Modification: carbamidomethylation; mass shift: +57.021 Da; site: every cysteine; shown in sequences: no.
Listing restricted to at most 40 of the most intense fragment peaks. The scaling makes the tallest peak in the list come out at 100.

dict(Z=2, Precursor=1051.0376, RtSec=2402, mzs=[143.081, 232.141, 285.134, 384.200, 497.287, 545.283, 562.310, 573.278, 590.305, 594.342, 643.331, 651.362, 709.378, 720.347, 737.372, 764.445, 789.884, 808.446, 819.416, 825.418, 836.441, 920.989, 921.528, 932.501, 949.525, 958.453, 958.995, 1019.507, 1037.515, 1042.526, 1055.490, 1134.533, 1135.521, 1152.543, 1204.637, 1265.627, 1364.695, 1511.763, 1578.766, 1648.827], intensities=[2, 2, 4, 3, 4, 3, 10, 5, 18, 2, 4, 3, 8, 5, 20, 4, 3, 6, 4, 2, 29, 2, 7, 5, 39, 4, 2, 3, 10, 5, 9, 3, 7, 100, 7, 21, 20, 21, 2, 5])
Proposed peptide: ANGPLHFVIPPPREWQQD
Confidence in the match: probable, 90%
Runners-up: none found
PTMs: none; Elemental formula: C97H141N27O26; Theoretical neutral mass: 2100.0541 Da; Precursor mass error: +3.1 ppm; Matched intensity: 87%; Cleavages seen: 6 of 17; Cleavage: one end was not made by the enzyme
Annotation: internal-HF (285.134), internal-HFV (384.200), internal-LHFV (497.287), a6 (562.310), b6-NH3 (573.278), b6 (590.305), internal-PLHFV (594.342), a7 (709.378), b7-NH3 (720.347), b7 (737.372), a8 (808.446), b8-NH3 (819.416), b8 (836.441), a9 (921.528), b9-NH3 (932.501), b9 (949.525), precursor-NH3++ (1042.526), y8 (1055.490), y9-H2O (1134.533), y9-NH3 (1135.521), y9 (1152.543), y10 (1265.627), y11 (1364.695), y12 (1511.763), y13 (1648.827)

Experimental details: The sample was sourced from Arabidopsis thaliana. Recorded for this sample: strain: Columbia-0; material: germinating seeds; genotype: wild type; extract: total protein, chloroform/methanol precipitation, tryptic digest. The peptides come from proteins digested with trypsin. MS instrument: Q Exactive HF | fragmentation: HCD.